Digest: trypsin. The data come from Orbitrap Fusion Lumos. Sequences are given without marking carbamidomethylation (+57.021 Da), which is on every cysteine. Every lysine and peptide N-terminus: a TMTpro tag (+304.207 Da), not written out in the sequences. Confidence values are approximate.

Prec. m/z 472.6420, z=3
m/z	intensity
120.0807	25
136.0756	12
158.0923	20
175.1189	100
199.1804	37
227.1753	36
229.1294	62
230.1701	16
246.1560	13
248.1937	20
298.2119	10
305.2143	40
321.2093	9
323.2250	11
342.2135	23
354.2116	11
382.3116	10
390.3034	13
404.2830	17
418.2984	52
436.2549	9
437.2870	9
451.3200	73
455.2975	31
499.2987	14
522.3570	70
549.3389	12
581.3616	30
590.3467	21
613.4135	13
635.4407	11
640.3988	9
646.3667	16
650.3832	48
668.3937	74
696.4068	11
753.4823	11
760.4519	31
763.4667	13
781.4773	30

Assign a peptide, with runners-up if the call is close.
LYSLLAK
Estimated confidence: 0.99
Could also be: none close

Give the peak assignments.
668.3937	b3
451.3200	y1
522.3570	y2
418.2984	b1
650.3832	b3-H2O
305.2143	intact tag
199.1804	int LL-CO
227.1753	int LL
781.4773	b4
581.3616	b2
763.4667	b4-H2O
390.3034	a1
136.0756	imm(Y)
753.4823	a4
635.4407	y3
298.2119	int LLA
640.3988	a3